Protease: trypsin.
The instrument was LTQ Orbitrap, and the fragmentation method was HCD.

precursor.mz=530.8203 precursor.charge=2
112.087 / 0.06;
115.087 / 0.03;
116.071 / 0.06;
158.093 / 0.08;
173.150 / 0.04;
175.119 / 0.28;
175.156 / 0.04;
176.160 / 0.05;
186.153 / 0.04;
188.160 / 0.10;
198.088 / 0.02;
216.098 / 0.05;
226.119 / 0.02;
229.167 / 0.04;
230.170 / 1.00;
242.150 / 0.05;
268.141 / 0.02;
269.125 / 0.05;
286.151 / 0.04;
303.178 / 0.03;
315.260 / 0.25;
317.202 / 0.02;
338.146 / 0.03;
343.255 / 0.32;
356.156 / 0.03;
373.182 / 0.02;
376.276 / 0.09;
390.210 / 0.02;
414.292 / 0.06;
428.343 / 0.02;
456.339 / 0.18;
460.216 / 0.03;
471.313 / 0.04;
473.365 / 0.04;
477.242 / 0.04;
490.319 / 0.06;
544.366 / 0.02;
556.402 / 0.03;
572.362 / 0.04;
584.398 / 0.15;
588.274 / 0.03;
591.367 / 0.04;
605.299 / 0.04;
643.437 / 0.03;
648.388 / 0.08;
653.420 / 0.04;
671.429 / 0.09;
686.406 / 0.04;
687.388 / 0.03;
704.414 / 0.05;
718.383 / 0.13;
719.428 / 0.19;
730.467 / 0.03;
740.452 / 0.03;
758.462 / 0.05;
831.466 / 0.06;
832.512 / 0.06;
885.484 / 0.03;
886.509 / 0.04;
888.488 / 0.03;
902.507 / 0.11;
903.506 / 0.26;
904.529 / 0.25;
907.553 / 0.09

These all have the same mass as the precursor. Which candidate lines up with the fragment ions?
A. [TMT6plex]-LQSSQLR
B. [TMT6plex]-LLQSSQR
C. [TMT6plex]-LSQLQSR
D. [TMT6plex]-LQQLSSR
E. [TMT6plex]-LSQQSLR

B

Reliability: 85%
Alternative assignments: [TMT6plex]-LIQSSQR - 10%
Explained peaks for the first candidate: 112.087 imm. R-NH3; 158.093 y1-NH3; 175.119 y1; 230.170 whole tag; 286.151 y2-NH3; 303.178 y2; 315.260 a1; 343.255 b1; 373.182 y3-NH3; 390.210 y3; 428.343 a2; 456.339 b2; 460.216 y4-NH3; 477.242 y4; 556.402 a3; 584.398 b3; 588.274 y5-NH3; 605.299 y5; 643.437 a4; 653.420 b4-H2O; 671.429 b4; 718.383 y6; 730.467 a5; 740.452 b5-H2O; 758.462 b5